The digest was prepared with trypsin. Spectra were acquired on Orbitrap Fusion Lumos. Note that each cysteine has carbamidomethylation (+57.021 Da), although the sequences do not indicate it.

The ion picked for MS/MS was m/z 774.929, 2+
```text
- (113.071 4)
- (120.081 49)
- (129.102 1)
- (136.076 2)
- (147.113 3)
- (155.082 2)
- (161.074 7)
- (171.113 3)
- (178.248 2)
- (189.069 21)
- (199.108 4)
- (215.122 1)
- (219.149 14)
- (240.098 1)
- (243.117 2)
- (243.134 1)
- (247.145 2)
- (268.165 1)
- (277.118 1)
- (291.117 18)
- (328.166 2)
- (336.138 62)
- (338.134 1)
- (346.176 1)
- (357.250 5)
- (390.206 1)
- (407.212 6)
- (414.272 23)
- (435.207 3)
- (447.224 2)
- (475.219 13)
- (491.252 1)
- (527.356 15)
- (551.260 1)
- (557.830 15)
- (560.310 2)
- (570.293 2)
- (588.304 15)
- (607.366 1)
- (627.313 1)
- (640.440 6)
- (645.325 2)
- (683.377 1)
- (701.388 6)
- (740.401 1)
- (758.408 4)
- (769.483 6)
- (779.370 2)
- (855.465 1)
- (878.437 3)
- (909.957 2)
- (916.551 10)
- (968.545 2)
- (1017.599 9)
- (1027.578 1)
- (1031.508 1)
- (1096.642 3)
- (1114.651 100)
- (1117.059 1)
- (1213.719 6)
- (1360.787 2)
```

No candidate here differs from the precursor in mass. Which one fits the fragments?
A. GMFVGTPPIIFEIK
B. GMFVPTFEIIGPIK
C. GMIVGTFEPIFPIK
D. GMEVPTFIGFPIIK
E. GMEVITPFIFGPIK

Which one? B, GMFVPTFEIIGPIK.

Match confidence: 99%
Peak assignments: {"y10": 1114.651, "b3": 336.138, "F immonium": 120.081, "y4": 414.272, "b2": 189.069, "y5": 527.356, "int PTFEI": 588.304, "y10^2": 557.830, "int FV-28": 219.149, "int PTFE": 475.219, "y8": 916.551, "y9": 1017.599, "a2": 161.074, "a4": 407.212, "y11": 1213.719, "int PTFEII": 701.388, "y6": 640.440, "y7": 769.483, "y3": 357.250, "int PT": 199.108, "int IG": 171.113, "b4": 435.207, "y10-18": 1096.642, "y1": 147.113, "int FV": 247.145, "y12": 1360.787, "int PTF-18": 328.166, "int GP": 155.082, "y1-18": 129.102, "int EI": 243.134, "int TFEI": 491.252, "int PTF": 346.176, "int IGP": 268.165, "y11^2": 607.366, "int FE": 277.118}